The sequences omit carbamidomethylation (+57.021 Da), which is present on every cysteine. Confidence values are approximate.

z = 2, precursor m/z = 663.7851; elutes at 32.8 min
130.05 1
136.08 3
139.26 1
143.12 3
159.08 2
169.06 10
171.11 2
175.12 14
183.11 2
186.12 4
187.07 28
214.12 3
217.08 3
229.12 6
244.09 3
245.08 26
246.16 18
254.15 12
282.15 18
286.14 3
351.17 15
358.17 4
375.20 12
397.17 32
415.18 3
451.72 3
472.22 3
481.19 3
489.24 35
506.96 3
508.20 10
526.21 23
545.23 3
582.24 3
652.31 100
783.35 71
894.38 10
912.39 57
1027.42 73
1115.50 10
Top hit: Q(deam)GLDEMYNEAR (near certain, 99%)
Calculated mass: 1325.5558 Da | Error: -0.1 ppm | Bonds covered: 9 of 10 | Protein's organism: Homo sapiens | Measured neutral mass: 1325.556 Da | Residues the ladder does not order: Q1-G2
Peak identities:
130.05 1 ?
136.08 3 immonium Y
139.26 1 ?
143.12 3 int GL-CO
159.08 2 a2
169.06 10 b2-H2O
171.11 2 int GL
175.12 14 y1
183.11 2 ?
186.12 4 ?
187.07 28 b2
214.12 3 ?
217.08 3 int DE-CO
229.12 6 int LD
244.09 3 int NE
245.08 26 int DE
246.16 18 y2
254.15 12 ?
282.15 18 b3-H2O
286.14 3 int GLD
351.17 15 ?
358.17 4 ?
375.20 12 y3
397.17 32 b4-H2O
415.18 3 b4
451.72 3 ?
472.22 3 y4-NH3
481.19 3 ?
489.24 35 y4
506.96 3 ?
508.20 10 ?
526.21 23 b5-H2O
545.23 3 ?
582.24 3 ?
652.31 100 y5
783.35 71 y6
894.38 10 y7-H2O
912.39 57 y7
1027.42 73 y8
1115.50 10 ?

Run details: The sample comes from Homo sapiens. Digested with trypsin. Fragmentation technique: HCD.